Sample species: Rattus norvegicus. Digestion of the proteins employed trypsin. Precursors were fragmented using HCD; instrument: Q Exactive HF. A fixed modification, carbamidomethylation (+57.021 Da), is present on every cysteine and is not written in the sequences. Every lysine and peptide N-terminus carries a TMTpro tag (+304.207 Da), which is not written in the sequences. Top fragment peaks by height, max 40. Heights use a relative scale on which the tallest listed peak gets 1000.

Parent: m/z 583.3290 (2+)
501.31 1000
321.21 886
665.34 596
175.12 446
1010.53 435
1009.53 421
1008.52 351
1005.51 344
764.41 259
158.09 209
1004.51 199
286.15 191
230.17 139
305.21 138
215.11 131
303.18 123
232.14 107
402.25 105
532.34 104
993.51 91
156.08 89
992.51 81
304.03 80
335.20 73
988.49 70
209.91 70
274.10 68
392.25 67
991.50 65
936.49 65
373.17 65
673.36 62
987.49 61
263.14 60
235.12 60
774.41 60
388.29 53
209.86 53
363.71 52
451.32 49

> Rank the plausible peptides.
STGDVVAGR (99%)

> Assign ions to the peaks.
y1-NH3 158.09
y1 175.12
y2-NH3 215.11
y2 232.14
int. TGD 274.10
y3-NH3 286.15
y3 303.18
intact tag 305.21
int. TGDV 373.17
b1 392.25
y4 402.25
y5 501.31
b4 665.34
y7 673.36
b5 764.41
y8 774.41